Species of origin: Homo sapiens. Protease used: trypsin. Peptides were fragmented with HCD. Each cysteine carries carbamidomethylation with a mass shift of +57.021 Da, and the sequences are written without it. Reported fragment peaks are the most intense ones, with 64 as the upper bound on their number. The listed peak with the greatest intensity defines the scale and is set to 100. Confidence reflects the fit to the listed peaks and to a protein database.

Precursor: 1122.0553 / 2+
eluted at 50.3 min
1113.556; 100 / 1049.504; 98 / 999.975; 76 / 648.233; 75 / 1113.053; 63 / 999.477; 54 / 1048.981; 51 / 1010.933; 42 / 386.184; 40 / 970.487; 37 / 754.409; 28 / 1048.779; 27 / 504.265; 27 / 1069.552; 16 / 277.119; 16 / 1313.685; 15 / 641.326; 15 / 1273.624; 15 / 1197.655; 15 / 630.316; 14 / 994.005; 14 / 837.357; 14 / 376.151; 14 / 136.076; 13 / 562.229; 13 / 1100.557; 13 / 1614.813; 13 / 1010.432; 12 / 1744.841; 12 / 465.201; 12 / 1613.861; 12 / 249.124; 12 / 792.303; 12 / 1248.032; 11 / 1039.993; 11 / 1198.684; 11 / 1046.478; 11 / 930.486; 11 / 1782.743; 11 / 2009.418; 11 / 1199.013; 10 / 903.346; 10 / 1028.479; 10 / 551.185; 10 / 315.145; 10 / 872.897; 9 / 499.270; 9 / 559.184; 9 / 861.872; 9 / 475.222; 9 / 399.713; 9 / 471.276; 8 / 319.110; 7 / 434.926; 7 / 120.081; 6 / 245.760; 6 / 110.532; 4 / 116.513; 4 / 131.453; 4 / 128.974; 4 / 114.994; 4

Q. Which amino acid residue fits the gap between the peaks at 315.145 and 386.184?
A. The spacing comes out at 71.039. That corresponds to alanine (A), residue mass 71.037.

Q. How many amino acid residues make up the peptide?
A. Number of residues: 20.

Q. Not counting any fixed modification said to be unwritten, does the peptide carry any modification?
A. Yes, as follows: deamidation on Q17.

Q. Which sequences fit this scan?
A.
#1 AWGAIMTEADKVSELHQ[+0.9840]EVK [very strong, 99%]

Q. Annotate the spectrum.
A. 315.145 -> b3, 386.184 -> b4, 471.276 -> a5, 475.222 -> internal IMTE, 499.270 -> b5, 504.265 -> y4, 630.316 -> b6, 641.326 -> y5, 754.409 -> y6, 970.487 -> y8, 999.477 -> b18++, 999.975 -> b18++ isotope, 1039.993 -> b19-H2O++, 1046.478 -> b10, 1069.552 -> y9, 1113.053 -> parent-H2O++, 1113.556 -> parent-NH3++, 1197.655 -> y10, 1273.624 -> b12, 1744.841 -> y15

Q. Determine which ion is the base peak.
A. Peak at m/z 1113.556, assigned parent-NH3++: the whole peptide after loss of ammonia.

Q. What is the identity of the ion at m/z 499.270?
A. Identity of m/z 499.270: b5 - the first 5 residues (AWGAI), charge 1+.

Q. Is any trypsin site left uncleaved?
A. Yes, 1: after K11.